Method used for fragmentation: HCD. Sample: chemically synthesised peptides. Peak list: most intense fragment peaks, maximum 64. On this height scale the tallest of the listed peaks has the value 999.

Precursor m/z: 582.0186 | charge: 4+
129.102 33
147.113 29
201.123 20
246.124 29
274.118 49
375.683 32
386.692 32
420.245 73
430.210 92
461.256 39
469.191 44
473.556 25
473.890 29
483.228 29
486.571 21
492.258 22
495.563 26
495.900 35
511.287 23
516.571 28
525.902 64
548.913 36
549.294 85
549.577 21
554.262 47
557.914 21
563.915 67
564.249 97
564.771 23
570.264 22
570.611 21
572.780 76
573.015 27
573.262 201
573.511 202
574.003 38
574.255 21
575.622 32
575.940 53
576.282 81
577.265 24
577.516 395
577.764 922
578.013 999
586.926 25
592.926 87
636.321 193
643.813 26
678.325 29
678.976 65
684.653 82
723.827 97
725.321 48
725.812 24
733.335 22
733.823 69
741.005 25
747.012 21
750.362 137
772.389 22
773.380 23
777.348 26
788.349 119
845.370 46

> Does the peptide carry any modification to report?
Yes. Modification entry: carbamidomethylation on C5 and carbamidomethylation on C12.

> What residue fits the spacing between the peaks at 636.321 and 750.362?
Peak-to-peak difference 114.041; matches asparagine (N), residue mass 114.043.

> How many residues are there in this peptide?
Number of residues: 20.

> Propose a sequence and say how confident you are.
SWKPC[Carbamidomethyl]LSPKSDC[Carbamidomethyl]ENSETATK, near certain

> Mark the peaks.
129.102 = y1-H2O; 147.113 = y1; 201.123 = int. LS; 246.124 = a2; 274.118 = b2; 375.683 = y7^2; 386.692 = b6^2; 420.245 = y4; 430.210 = b7^2; 525.902 = b13^3; 563.915 = b14^3; 564.249 = b14^3+i; 577.516 = p-H2O^4; 577.764 = p-NH3^4; 578.013 = p-NH3^4+i; 592.926 = b15^3; 636.321 = y6; 643.813 = b11^2; 684.653 = y18^3; 723.827 = b12^2; 733.335 = y7-NH3; 733.823 = y13^2; 750.362 = y7; 788.349 = b13^2; 845.370 = b14^2

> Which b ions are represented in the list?
b2, b6, b7, b11, b12, b13, b14 and b15.

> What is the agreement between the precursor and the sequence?
The theoretical value, m/z 582.0176, yields a relative error of +1.7 ppm.

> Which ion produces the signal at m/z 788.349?
The peak at m/z 788.349 comes from b13^2, that is, the first 13 residues (SWKPCLSPKSDCE), charge 2+.

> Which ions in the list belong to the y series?
y1, y4, y6, y7, y13 and y18.